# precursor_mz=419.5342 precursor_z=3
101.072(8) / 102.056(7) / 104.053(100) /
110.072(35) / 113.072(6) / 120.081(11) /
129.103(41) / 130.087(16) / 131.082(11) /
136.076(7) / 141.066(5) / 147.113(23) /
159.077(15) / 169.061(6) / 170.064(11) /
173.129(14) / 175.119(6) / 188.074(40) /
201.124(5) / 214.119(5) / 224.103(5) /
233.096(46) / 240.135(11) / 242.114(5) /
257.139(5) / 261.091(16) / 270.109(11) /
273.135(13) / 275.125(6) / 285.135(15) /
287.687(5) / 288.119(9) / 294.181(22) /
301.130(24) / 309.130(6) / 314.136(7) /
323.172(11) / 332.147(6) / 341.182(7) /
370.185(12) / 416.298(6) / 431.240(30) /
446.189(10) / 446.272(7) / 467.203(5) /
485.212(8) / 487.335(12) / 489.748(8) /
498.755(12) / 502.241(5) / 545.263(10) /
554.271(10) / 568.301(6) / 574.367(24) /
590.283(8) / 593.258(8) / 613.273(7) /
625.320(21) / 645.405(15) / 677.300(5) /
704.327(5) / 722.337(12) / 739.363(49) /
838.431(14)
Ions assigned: 102.056 [immonium E]; 104.053 [immonium M]; 110.072 [immonium H]; 120.081 [immonium F]; 129.103 [y1-H2O]; 130.087 [y1-NH3]; 131.082 [internal GT-CO]; 141.066 [internal GT-H2O]; 147.113 [y1]; 159.077 [internal GT]; 173.129 [internal TV-CO]; 201.124 [internal TV]; 214.119 [internal VN]; 233.096 [a2]; 257.139 [internal HF-CO]; 261.091 [b2]; 270.109 [internal EGT-H2O]; 275.125 [internal HH]; 285.135 [internal HF]; 288.119 [internal EGT]; 294.181 [y2]; 309.130 [internal NGH]; 332.147 [internal GHH]; 370.185 [y6 2+]; 431.240 [y3]; 446.189 [internal NGHH]; 489.748 [y9-H2O 2+]; 498.755 [y9 2+]; 554.271 [y10-H2O 2+]; 568.301 [y4]; 625.320 [y5]; 722.337 [y6-NH3]; 739.363 [y6]; 838.431 [y7]
Call: MEGTVNGHHFK [firm]
Precursor mass error: +3.2 ppm | Share of listed intensity explained: 68% | Backbone bonds with an ion: 8 of 10 | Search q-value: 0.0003 | Neutral mass: 1255.581 Da | Specificity: one end was not made by the enzyme | Order not shown by the fragments: M1-E2, G3-T4

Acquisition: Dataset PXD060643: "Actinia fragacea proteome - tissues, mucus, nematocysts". Source organism: Actinia fragacea. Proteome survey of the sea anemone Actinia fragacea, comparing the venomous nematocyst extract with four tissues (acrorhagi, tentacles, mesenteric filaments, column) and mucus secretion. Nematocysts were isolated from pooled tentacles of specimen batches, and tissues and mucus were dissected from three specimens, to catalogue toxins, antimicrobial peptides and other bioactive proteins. Conditions of this sample: extract: SDT buffer protein extract, trypsin digest. Digestion: trypsin. These are HCD spectra acquired on Q Exactive HF.